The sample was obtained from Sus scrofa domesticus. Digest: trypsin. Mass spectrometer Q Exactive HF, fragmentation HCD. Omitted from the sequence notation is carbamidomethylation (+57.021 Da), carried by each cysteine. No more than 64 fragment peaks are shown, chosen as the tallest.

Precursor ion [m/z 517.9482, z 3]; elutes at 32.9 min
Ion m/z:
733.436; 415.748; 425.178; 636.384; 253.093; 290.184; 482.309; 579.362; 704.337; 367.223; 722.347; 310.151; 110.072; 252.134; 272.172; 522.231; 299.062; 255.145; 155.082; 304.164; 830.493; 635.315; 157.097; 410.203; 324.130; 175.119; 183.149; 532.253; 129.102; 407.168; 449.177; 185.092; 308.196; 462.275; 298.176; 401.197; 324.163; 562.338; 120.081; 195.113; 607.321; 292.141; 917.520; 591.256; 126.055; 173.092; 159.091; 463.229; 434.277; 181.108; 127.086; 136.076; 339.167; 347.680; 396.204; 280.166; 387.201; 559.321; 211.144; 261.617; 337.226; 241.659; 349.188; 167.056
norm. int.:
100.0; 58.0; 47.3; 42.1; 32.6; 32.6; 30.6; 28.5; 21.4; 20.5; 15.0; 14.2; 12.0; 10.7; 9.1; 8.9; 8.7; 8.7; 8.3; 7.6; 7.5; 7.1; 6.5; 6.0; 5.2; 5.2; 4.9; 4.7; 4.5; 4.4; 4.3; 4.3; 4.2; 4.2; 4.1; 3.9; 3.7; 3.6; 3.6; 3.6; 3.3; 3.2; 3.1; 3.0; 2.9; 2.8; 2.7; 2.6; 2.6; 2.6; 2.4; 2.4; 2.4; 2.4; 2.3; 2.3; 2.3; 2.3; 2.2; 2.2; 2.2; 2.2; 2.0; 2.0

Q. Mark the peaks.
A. 110.072 imm. H, 155.082 b2-H2O, 157.097 SP-CO internal, 173.092 b2, 175.119 y1, 183.149 PI-CO internal, 185.092 SP internal, 195.113 PP internal, 211.144 PI internal, 241.659 y4 2+, 252.134 PPG internal, 253.093 HD internal, 255.145 y2-NH3, 261.617 b5 2+, 272.172 y2, 280.166 PIS-H2O internal, 290.184 y5 2+, 292.141 b3-H2O, 298.176 PIS internal, 308.196 PPI internal, 310.151 b3, 324.130 AHD internal, 339.167 SPPG internal, 349.188 PPGP internal, 367.223 y7 2+, 401.197 b8-H2O 2+, 407.168 b4-H2O, 410.203 b8 2+, 415.748 y8 2+, 425.178 b4, 462.275 PGPPI internal, 463.229 HDPI internal, 482.309 y4, 522.231 b5, 559.321 PPGPPI internal, 562.338 y5-NH3, 579.362 y5, 607.321 a6, 635.315 b6, 636.384 y6, 704.337 b7-H2O, 722.347 b7, 733.436 y7, 830.493 y8, 917.520 y9

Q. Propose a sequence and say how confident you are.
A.
* TAHDPISPPGPPIPR, probability 0.99

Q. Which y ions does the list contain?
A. y1, y2, y4, y5, y6, y7, y8 and y9.

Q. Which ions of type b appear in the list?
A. b2, b3, b4, b5, b6, b7 and b8.

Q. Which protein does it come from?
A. Titin (A0A480SN35), residues 9770 to 9784 (shared; other genes: 18).